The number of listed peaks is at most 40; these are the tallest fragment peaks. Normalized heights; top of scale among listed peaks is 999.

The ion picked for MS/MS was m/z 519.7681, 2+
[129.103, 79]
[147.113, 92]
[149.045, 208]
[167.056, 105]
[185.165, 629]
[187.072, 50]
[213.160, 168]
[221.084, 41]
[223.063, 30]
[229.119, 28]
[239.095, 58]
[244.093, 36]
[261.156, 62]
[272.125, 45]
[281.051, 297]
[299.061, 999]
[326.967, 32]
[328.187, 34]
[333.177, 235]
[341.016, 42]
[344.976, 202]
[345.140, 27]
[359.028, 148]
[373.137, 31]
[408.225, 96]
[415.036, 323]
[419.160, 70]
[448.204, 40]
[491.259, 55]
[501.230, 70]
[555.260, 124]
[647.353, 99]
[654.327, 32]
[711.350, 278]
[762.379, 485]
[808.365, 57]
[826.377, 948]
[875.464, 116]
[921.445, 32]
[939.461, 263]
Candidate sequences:
  VLN(deam)GVM(ox)FNK	high
Modified residues: deamidation on N3 and oxidation on M6
Calculated mass: 1037.5216 Da
Precursor mass error: +0.1 ppm
Bond coverage: 8 of 8
Ions assigned:
* 147.113 = y1
* 261.156 = y2
* 408.225 = y3
* 555.260 = y4
* 654.327 = y5
* 711.350 = y6
* 826.377 = y7
* 939.461 = y8
* 213.160 = b2
* 328.187 = b3
* 129.103 = y1-H2O
* 491.259 = y4-CH4SO
* 647.353 = y6-CH4SO
* 762.379 = y7-CH4SO
* 875.464 = y8-CH4SO
* 185.165 = a2
* 229.119 = int LN(deam)
* 272.125 = int N(deam)GV
* 419.160 = int N(deam)GVM(ox)

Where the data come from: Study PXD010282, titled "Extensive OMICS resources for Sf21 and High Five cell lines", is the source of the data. Organisms in this study: Spodoptera frugiperda and Trichoplusia ni. Sample details: strain: High Five; material: cells; extract: tryptic peptides, high pH reversed-phase prefractionated; method: MaxQuant Andromeda peak list, HCD FTMS. Protein digestion was performed with trypsin. Fragment m/z values are singly charged equivalents where a charge could be assigned, and as recorded otherwise.